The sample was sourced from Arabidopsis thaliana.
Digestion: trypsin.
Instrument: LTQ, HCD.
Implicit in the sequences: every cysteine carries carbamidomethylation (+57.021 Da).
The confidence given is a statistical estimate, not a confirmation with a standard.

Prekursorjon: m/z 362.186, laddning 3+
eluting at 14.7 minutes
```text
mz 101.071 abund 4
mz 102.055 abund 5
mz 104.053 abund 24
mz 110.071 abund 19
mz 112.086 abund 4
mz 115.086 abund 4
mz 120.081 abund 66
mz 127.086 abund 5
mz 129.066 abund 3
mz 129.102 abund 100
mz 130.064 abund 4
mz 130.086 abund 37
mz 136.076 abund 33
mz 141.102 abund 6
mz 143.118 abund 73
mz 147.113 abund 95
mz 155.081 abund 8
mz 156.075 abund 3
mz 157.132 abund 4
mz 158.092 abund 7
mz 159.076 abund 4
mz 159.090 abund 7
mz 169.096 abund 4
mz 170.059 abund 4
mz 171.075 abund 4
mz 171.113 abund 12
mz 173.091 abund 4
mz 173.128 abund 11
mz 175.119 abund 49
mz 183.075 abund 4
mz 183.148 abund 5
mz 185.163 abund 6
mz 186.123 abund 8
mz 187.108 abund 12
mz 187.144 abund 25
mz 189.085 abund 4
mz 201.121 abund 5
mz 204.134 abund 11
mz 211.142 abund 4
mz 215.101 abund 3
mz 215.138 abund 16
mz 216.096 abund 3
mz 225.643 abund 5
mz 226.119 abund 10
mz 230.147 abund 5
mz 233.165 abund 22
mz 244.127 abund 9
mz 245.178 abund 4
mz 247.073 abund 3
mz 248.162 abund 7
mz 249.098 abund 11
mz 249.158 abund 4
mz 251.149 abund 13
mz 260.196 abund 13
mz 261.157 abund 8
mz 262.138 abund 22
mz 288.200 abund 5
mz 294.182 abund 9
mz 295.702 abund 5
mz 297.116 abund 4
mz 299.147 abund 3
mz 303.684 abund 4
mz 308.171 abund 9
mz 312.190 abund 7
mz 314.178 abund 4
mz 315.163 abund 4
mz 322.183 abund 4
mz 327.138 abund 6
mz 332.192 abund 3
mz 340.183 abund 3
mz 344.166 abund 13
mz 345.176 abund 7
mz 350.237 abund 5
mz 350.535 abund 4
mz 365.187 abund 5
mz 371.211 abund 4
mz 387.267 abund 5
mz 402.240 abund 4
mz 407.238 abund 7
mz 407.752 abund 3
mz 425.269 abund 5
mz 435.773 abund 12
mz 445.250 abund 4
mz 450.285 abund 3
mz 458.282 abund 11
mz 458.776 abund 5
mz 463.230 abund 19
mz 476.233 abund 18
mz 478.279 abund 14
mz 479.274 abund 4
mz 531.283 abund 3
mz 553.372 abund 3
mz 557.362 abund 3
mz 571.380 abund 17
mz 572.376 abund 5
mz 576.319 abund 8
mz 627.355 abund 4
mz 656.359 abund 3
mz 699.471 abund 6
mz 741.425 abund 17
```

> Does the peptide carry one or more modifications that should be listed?
No, none to report.

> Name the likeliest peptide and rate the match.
{"LHGVAMDVDK": "99%"}

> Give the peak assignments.
y1-H2O 129.102; y1 147.113; y1-NH3 130.086; imm(M) 104.053; y2 262.138; imm(H) 110.071; y4 476.233; b5 478.279; b2 251.149; y2-H2O 244.127; b3 308.171; b4 407.238